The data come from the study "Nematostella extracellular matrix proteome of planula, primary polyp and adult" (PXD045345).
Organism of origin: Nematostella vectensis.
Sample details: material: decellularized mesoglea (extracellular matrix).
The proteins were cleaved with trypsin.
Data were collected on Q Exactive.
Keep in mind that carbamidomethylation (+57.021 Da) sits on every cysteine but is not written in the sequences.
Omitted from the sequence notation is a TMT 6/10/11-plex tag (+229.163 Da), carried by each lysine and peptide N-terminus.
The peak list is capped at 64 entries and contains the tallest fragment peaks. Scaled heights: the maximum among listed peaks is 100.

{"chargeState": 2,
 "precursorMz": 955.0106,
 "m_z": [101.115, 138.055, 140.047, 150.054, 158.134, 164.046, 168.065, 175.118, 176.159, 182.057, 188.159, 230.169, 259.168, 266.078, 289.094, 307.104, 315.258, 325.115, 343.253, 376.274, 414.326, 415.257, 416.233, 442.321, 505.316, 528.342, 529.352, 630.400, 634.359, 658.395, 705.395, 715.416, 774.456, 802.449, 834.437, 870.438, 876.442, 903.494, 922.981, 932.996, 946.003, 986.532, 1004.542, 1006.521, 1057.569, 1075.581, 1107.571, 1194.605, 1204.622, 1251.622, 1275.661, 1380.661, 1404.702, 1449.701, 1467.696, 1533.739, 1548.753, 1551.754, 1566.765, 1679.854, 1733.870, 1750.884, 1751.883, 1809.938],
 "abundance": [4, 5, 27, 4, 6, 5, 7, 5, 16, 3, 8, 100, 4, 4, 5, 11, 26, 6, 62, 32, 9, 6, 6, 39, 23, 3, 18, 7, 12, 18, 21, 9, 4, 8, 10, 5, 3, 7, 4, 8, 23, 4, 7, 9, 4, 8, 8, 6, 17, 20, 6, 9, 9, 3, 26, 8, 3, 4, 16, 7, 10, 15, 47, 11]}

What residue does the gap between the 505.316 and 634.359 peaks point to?
A residue mass of 129.043, that of glutamate (E), matches the observed gap of 129.043.

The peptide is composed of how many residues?
Length: 14 residues.

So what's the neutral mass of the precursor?
With 1.00728 as the proton mass, (m/z − 1.00728) × 2 = 1908.007 Da.

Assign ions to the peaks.
- intact tag, 230.17
- a1, 315.26
- b1, 343.25
- y1, 376.27
- a2, 414.33
- b2, 442.32
- y2, 505.32
- b3, 529.35
- a4, 630.40
- y3, 634.36
- b4, 658.40
- y4, 705.40
- b5, 715.42
- a6, 774.46
- b6, 802.45
- y5, 834.44
- b7, 903.49
- prec-H2O++, 946.00
- b8-H2O, 986.53
- b8, 1004.54
- y7, 1006.52
- b9-H2O, 1057.57
- b9, 1075.58
- y8, 1107.57
- y9, 1194.61
- b10, 1204.62
- y10, 1251.62
- b11, 1275.66
- y11, 1380.66
- b12, 1404.70
- y12, 1467.70
- b13, 1533.74
- y13-H2O, 1548.75
- y13, 1566.77

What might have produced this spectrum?
LVSEGSTTAEAEEK
Certainty: firm, 99%

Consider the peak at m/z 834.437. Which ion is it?
The ion observed at m/z 834.437 is y5. It represents the last 5 residues (EAEEK), charge 1+.

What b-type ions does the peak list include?
b1, b2, b3, b4, b5, b6, b7, b8, b9, b10, b11, b12 and b13.

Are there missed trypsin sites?
Zero missed sites.